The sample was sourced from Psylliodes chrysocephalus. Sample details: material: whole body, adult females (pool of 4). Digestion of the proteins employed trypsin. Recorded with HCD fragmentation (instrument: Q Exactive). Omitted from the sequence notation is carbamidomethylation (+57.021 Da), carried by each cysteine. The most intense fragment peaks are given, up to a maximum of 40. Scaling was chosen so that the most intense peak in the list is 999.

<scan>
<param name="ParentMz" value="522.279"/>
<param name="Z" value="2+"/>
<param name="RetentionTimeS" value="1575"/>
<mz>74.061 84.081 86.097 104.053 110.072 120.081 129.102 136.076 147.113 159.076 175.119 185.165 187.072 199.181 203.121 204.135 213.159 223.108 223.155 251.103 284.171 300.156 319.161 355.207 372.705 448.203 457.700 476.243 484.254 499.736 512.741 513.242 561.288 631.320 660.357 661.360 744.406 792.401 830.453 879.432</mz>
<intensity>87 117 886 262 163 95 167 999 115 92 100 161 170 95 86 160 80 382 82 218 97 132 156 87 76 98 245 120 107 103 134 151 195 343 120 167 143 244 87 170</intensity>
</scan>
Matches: {"EGLLFEAHK": "very strong, 99%"}
PTMs: none; Chemical formula: C48H74N12O14; Theoretical neutral mass: 1042.5447 Da; Explained intensity: 40%; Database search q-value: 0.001; Protein match: Carboxylesterase type B domain-containing protein (PSYICH_LOCUS13980, A0A9P0D7M9); Order taken from the database: E1-G2
Peaks accounted for: [(84.081, "immonium K-NH3"), (86.097, "immonium L/I"), (110.072, "immonium H"), (120.081, "immonium F"), (129.102, "y1-H2O"), (147.113, "y1"), (159.076, "a2"), (187.072, "b2"), (284.171, "y2"), (300.156, "b3"), (355.207, "y3"), (372.705, "y6++"), (484.254, "y4"), (631.320, "y5"), (744.406, "y6"), (879.432, "b8-H2O")]
Likely co-fragmented peptide: YSMVIEDGK, charge 2, m/z 521.25; its peaks: y2 204.135, b2 251.103, y3 319.161, y4 448.203, y5 561.288, y6 660.357